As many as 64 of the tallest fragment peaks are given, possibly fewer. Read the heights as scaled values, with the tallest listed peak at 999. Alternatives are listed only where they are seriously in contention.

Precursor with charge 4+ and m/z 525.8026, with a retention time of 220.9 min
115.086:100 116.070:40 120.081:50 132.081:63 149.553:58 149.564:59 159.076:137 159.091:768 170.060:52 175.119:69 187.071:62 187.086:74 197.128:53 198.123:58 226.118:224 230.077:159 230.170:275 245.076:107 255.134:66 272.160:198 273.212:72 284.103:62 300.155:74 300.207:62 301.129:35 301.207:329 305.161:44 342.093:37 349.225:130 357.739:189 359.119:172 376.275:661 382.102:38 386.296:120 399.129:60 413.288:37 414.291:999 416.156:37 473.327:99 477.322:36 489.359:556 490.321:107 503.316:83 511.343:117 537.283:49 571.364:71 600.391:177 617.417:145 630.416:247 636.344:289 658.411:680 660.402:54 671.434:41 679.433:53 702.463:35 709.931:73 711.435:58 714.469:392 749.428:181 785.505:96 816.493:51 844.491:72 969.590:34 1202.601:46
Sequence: (tmt)-ALPFWNDEIAPQIK(tmt) [near certain]
Chemical formula: C94[13C]8H156N20[15N]2O25 | Calculated mass: 2099.1821 Da | Precursor error: -0.4 ppm | Bond coverage: 11 of 13 | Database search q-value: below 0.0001 | Precursor neutral mass: 2099.181 Da | Stretches of unproven order: N6-E8
Ion assignments: 120.081 -> F immonium, 159.091 -> W immonium, 198.123 -> int(PQ-28), 226.118 -> int(PQ), 230.077 -> int(ND), 230.170 -> cleaved tag, 245.076 -> int(DE), 273.212 -> a1, 301.129 -> int(WN), 301.207 -> b1, 349.225 -> y4-17^2, 357.739 -> y4^2, 359.119 -> int(NDE), 376.275 -> y1, 386.296 -> a2, 414.291 -> b2, 416.156 -> int(WND), 489.359 -> y2, 511.343 -> b3, 600.391 -> y3-17, 617.417 -> y3, 630.416 -> a4, 658.411 -> b4, 714.469 -> y4, 785.505 -> y5, 816.493 -> a5, 844.491 -> b5, 1202.601 -> b8

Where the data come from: Material from Sus scrofa domesticus was analysed. The sample was digested using trypsin. The measurements used Orbitrap Fusion as the mass spectrometer and HCD for fragmentation.